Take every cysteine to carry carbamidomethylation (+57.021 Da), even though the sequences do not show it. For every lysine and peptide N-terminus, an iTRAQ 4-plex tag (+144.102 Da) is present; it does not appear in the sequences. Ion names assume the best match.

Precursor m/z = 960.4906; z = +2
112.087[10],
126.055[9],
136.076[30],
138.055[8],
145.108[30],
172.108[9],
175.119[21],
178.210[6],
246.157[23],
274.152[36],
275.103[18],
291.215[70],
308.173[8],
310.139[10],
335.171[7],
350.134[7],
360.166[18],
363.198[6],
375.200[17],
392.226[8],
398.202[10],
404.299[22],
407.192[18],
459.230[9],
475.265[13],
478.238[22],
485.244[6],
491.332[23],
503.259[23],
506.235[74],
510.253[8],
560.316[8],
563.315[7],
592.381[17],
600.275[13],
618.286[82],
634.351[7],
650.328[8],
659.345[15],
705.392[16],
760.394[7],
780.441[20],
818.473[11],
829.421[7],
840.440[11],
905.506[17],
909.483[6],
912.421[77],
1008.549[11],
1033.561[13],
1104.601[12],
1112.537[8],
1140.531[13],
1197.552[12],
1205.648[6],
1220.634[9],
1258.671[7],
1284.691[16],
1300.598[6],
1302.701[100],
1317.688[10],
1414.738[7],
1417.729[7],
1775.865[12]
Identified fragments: y1 +R at 175.119, y3 +ST at 363.198, y5 +SL at 563.315, y6 +A at 634.351, y7 +A at 705.392, y8 +L at 818.473, y9 +S at 905.506, y10 +Q at 1033.561, y11 +A at 1104.601, y12 +T at 1205.648, y13 +P at 1302.701, y14 +D at 1417.729, b1 +E at 274.152, b2 +T at 375.200, b3 +Q at 503.259, b4 +D at 618.286, y13-H2O at 1284.691, b3-H2O at 485.244, b4-H2O at 600.275, a1 at 246.157, a3 at 475.265, int. PTAQ at 398.202, imm. R-NH3 at 112.087, tag ion at 145.108
Best match: ETQDPTAQSLAASLSTR [very strong]
Precursor mass error: -2.7 ppm; Cleavages seen: 14 of 16; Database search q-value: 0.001; Taxon: Mus musculus; Measured neutral mass: 1918.967 Da

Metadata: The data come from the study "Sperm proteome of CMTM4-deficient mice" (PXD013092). The sample is from Mus musculus. Sample details: material: sperm; itraq mix: Cmtm4 knockout and wild type. Proteolysis: trypsin. Spectra from Q Exactive.